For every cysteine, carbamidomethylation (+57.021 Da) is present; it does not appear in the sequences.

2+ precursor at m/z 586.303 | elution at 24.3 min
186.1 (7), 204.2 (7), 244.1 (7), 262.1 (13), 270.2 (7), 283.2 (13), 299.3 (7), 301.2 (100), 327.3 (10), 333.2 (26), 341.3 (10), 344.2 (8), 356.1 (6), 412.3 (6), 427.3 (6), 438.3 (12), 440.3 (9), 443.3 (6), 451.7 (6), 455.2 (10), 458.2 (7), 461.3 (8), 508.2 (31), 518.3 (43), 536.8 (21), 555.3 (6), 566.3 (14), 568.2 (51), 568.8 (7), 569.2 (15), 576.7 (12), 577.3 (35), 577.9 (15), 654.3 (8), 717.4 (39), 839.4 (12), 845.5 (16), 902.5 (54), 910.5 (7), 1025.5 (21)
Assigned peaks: 262.1 (y2), 333.2 (y3), 461.3 (y4), 518.3 (y5), 717.4 (y7), 845.5 (y8), 902.5 (y9), 451.7 (y9^2), 508.2 (y10^2), 536.8 (y11^2), 270.2 (b3), 327.3 (b4), 455.2 (b5), 654.3 (b7), 839.4 (b9), 910.5 (b10), 1025.5 (b11), 244.1 (y2-H2O), 438.3 (b5-NH3), 566.3 (b6-NH3), 299.3 (a4), 427.3 (a5), 555.3 (a6), 577.3 (prec-H2O^2)
Hits:
#1 VGLGQQAGQADK, 0.99
PTMs: none; Formula: C48H82N16O18; Monoisotopic mass: 1170.5993 Da; Bonds covered: 10 of 11; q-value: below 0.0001; From protein: Uncharacterized protein (AB1Y20_018851, A0AB34JPT8); Protein positions: 4-15; Species: Prymnesium parvum; Measured neutral mass: 1170.591 Da

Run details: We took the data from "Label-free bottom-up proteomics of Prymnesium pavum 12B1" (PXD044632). The material is from Prymnesium parvum. Sample details: strain: 12B1; material: lyophilized cell pellet; extract: tryptic peptides (urea/SDS lysate). Protein digestion was performed with trypsin. Which instrument and fragmentation? Orbitrap Fusion and CID. Fragment tolerance: 0.5 m/z.